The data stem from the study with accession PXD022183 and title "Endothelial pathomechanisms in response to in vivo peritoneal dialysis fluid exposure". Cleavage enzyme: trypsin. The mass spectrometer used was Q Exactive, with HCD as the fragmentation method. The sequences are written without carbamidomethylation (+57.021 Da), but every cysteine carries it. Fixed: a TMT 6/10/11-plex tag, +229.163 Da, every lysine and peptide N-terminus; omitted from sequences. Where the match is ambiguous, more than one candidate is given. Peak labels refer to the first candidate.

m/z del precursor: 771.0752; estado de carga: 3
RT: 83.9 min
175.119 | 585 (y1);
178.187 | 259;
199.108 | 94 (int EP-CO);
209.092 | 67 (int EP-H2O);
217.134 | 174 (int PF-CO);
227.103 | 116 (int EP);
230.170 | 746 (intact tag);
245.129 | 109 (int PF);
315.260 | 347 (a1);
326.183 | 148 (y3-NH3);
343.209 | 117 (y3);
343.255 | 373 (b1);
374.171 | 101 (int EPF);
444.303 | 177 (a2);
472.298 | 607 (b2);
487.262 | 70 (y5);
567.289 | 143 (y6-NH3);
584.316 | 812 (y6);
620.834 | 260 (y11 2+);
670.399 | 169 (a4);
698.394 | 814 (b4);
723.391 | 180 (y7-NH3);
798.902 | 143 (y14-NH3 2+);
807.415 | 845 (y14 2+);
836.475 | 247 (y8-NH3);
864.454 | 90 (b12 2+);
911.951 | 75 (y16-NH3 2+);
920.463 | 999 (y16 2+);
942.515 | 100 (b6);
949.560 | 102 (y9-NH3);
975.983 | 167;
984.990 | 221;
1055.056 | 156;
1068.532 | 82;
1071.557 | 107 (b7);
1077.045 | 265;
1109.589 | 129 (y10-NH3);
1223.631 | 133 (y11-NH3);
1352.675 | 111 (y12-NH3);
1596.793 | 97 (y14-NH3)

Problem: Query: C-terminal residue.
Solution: The residue is arginine (R).

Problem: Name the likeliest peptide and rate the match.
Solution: IEPEPFENCLLRPGSPAR
Est. probability: 0.99

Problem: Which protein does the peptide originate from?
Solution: Glutathione synthetase (GSS, P48637), residues 401 to 418.

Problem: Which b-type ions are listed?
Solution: b1, b2, b4, b6, b7 and b12.

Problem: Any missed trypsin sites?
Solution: No missed sites.

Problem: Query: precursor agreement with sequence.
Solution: The expected m/z is 771.0737, making the error +1.9 ppm.